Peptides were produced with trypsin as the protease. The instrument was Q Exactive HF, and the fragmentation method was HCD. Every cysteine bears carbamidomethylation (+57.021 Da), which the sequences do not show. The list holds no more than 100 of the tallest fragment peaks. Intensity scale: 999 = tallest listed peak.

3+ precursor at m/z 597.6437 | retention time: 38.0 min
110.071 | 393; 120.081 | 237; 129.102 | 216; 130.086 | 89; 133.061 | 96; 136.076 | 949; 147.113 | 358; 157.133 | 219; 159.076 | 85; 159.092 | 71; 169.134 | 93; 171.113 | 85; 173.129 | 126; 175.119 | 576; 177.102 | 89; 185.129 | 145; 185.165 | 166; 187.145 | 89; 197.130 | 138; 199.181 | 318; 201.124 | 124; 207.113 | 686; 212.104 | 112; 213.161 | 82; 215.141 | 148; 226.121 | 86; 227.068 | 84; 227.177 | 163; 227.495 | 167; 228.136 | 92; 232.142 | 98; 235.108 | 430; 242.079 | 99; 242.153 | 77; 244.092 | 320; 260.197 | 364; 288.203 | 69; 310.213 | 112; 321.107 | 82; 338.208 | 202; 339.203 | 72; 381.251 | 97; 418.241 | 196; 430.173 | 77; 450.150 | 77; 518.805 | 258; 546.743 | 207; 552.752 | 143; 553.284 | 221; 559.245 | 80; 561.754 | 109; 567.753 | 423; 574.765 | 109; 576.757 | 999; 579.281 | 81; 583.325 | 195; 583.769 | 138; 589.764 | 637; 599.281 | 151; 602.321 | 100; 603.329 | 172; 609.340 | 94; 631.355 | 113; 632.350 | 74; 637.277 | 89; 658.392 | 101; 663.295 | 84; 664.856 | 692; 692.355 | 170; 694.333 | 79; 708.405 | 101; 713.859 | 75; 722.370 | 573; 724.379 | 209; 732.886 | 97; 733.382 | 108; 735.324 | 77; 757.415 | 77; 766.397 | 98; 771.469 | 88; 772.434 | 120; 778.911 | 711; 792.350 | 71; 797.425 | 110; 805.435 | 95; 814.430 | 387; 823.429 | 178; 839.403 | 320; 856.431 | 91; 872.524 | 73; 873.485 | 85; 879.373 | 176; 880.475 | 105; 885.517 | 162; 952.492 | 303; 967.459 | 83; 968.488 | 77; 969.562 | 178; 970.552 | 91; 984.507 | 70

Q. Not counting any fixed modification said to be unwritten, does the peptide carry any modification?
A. Modifications to report: none.

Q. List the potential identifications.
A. YALDYETLIRPHSGR
Est. probability: 99%
Also possible: none close

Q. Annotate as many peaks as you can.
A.
ion	m/z
imm H	110.071
imm Y	136.076
y(1)	175.119
a(2)	207.113
y(2)	232.142
b(2)	235.108
y(9)++	518.805
y(5)	553.284
y(10)++	583.325
y(11)++	664.856
y(6)-NH3	692.355
y(12)-NH3++	713.859
y(12)++	722.370
y(13)++	778.911
y(7)-NH3	805.435
y(14)++	814.430